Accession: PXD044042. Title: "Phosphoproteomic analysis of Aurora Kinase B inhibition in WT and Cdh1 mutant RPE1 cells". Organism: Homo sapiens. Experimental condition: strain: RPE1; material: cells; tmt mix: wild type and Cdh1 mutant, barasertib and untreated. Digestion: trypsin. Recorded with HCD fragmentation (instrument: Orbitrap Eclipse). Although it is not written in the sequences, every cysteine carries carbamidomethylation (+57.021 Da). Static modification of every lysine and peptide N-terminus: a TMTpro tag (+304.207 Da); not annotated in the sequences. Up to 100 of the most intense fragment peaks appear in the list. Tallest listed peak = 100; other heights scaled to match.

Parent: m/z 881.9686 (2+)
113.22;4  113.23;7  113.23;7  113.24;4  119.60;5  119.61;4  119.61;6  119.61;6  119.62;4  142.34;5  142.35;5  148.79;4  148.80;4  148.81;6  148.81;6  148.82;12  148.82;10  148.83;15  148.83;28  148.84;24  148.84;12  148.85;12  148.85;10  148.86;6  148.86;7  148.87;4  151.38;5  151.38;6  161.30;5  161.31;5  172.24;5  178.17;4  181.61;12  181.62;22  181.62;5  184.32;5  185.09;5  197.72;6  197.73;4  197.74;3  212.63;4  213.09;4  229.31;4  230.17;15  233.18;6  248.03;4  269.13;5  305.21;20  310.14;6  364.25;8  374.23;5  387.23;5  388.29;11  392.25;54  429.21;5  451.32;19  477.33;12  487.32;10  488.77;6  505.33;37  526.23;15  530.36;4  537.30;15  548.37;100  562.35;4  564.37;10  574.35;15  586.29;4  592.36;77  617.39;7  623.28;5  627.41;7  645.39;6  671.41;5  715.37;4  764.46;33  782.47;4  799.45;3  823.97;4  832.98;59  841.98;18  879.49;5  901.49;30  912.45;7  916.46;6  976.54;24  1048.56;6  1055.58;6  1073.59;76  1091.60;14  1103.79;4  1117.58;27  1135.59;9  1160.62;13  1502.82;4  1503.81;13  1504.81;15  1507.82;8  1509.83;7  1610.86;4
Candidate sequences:
1. SISPPDFS(+79.97)PK (near certain)
Theoretical neutral mass: 1761.9199 Da; Organism: Homo sapiens
Peak identities: 451.32 (y1) | 548.37 (y2) | 715.37 (y3) | 586.29 (y7^2) | 392.25 (b1) | 505.33 (b2) | 592.36 (b3) | 901.49 (b6) | 1048.56 (b7) | 530.36 (y2-H2O) | 617.39 (y3-H3PO4) | 764.46 (y4-H3PO4) | 879.49 (y5-H3PO4) | 976.54 (y6-H3PO4) | 488.77 (y6-H3PO4^2) | 1073.59 (y7-H3PO4) | 537.30 (y7-H3PO4^2) | 1160.62 (y8-H3PO4) | 487.32 (b2-H2O) | 574.35 (b3-H2O) | 671.41 (b4-H2O) | 1117.58 (b8-H3PO4) | 364.25 (a1) | 477.33 (a2) | 564.37 (a3) | 832.98 (prec-H3PO4^2) | 185.09 (SP internal) | 213.09 (PD internal) | 310.14 (PPD internal) | 305.21 (tag ion)